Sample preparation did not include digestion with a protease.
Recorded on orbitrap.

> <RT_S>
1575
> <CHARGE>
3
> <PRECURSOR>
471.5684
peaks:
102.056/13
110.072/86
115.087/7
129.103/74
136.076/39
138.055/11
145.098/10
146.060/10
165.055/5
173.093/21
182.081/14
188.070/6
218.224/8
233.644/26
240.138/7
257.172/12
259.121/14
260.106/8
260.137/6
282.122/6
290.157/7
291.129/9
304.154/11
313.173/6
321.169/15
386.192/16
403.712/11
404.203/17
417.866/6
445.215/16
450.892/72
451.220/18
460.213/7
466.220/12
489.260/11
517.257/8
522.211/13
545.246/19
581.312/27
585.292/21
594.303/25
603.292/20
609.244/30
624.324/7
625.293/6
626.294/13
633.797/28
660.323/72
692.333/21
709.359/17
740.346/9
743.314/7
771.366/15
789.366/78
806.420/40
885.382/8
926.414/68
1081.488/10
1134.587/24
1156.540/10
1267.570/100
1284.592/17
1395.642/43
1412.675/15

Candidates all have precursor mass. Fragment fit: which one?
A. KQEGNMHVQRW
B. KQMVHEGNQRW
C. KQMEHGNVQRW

Answer: B
Matches among the b and y ions: 3 for A, 8 for B and 4 for C.

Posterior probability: 0.99
Peak annotations:
102.06: immonium E
110.07: immonium H
240.14: b2-17
304.15: b5-17(2+)
489.26: y3
585.29: y4-18
603.29: y4
624.32: b5
633.80: y10-18(2+)
660.32: y5
771.37: y6-18
789.37: y6
926.41: y7
1156.54: y9
1267.57: y10-17
1284.59: y10